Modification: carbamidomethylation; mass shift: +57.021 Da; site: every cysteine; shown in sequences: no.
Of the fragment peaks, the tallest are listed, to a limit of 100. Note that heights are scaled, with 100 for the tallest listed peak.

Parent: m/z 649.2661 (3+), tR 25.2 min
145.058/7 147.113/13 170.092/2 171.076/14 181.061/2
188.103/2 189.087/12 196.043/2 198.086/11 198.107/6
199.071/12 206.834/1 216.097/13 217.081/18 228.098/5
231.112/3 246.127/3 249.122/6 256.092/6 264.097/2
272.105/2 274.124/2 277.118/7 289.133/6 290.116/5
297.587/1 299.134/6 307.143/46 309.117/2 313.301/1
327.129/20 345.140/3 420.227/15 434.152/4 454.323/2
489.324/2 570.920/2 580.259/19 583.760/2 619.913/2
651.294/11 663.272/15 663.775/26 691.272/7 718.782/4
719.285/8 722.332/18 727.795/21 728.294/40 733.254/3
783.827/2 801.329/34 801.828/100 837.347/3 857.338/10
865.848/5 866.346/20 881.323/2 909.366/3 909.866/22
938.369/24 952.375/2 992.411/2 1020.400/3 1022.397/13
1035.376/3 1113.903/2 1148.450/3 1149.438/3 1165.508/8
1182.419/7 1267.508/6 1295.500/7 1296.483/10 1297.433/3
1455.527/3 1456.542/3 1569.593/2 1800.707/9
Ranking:
- AGSEFQ[Deamidated]CGRDDAACLCK: fairly high
PTMs: deamidation on Q6; Formula: C76H120N24O30S3; Calculated mass: 1944.7764 Da; Precursor mass error: +0.0 ppm; Share of listed intensity explained: 48%; Bond coverage: 13 of 16; Residues the ladder does not order: A1-G2, G8-R9
What each peak is: y1 at 147.113 | a3 at 188.103 | int SE-CO at 189.087 | b3-H2O at 198.086 | int SE-H2O at 199.071 | b3 at 216.097 | int SE at 217.081 | int EF-CO at 249.122 | int EF at 277.118 | y2-H2O at 289.133 | y2-NH3 at 290.116 | y2 at 307.143 | b4-H2O at 327.129 | b4 at 345.140 | y3 at 420.227 | int CLC at 434.152 | y4 at 580.259 | y5 at 651.294 | y11++ at 663.272 | y12-H2O++ at 718.782 | y12-NH3++ at 719.285 | y6 at 722.332 | y12++ at 727.795 | y13++ at 801.329 | y14-NH3++ at 857.338 | y14++ at 865.848 | y15++ at 909.366 | y8 at 952.375 | y10 at 1165.508 | b12 at 1295.500 | y15-NH3 at 1800.707

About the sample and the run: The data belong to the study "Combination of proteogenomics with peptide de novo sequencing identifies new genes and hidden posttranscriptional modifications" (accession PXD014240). The biological material was derived from Sordaria macrospora. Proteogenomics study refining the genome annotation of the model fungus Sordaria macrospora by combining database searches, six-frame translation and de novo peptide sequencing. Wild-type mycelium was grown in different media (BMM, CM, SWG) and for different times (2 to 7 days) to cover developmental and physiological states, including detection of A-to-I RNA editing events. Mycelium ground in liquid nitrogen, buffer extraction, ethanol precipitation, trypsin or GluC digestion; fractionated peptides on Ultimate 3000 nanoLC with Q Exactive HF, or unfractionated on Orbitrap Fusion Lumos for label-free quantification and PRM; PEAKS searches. Recorded for this sample: strain: R19027 (wild type); genotype: wild type; genome: PRJNA391581; material: mycelium; time: 7 days; medium: BMM liquid medium; method: trypsin digestion, pH 8. The peptides come from proteins digested with trypsin.